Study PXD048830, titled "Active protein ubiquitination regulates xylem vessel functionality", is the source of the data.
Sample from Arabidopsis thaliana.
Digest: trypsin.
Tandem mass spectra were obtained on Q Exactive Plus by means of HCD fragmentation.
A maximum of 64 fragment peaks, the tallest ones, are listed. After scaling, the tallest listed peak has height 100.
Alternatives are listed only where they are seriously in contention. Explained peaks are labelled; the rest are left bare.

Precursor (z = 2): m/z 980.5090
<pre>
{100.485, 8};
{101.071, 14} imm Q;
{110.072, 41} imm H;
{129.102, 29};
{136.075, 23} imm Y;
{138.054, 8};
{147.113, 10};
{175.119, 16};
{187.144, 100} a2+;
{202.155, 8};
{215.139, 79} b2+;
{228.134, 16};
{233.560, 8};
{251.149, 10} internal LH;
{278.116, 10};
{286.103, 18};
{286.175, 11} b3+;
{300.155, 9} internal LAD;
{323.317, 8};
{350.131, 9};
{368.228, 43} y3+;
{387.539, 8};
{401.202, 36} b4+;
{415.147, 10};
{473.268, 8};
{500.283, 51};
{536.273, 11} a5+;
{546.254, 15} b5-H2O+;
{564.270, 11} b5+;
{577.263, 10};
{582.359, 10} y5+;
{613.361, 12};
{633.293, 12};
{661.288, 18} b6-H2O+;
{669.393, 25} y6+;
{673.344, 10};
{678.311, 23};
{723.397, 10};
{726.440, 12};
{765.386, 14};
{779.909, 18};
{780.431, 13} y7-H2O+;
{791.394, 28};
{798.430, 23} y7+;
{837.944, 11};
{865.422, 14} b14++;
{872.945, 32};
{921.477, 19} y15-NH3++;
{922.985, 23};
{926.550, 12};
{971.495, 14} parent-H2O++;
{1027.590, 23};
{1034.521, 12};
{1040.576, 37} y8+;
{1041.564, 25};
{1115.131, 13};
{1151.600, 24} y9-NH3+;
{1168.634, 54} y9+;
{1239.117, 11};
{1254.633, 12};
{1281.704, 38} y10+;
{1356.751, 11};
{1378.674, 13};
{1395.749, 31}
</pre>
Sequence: TLADYDIQK[GG]ESTLHLV
How sure: very high, 99%
Formula: C86H138N22O30; Precursor mass error: +4.3 ppm; Intensity explained: 53%; Bonds covered: 12 of 15; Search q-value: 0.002